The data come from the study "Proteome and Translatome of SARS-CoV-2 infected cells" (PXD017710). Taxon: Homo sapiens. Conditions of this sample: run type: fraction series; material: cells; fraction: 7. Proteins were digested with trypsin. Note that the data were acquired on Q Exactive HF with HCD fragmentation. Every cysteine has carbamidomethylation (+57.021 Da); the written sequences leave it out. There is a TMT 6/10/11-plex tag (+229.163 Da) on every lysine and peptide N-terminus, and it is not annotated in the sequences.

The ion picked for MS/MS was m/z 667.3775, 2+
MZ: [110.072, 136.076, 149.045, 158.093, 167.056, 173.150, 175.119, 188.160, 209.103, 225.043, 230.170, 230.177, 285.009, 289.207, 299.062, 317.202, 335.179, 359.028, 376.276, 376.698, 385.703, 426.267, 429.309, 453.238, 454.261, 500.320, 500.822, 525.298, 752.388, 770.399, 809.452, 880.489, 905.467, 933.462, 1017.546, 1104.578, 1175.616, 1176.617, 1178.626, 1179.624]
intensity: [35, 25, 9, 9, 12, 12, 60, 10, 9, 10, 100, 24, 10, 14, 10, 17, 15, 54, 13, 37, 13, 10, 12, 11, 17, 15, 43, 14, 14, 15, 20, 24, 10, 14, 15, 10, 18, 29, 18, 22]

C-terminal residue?
Arginine [R].

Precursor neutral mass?
1332.740 Da; that is (m/z − 1.00728) times 2.

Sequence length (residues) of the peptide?
10 residues in total.

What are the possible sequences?
SHASGTYLIR (confident)

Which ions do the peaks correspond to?
intact tag = 230.170 | y(1) = 175.119 | b(6)-H2O(2+) = 376.698 | Imm-H = 110.072 | Imm-Y = 136.076 | y(8) = 880.489 | y(7) = 809.452 | b(1) = 317.202 | b(2) = 454.261 | b(6) = 770.399 | b(5)(2+) = 335.179 | y(9) = 1017.546 | a(1) = 289.207 | b(3) = 525.298 | b(6)-H2O = 752.388 | b(7) = 933.462 | b(6)(2+) = 385.703 | a(2) = 426.267 | a(7) = 905.467 | y(1)-NH3 = 158.093 | HA internal = 209.103

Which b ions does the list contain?
b1, b2, b3, b5, b6 and b7.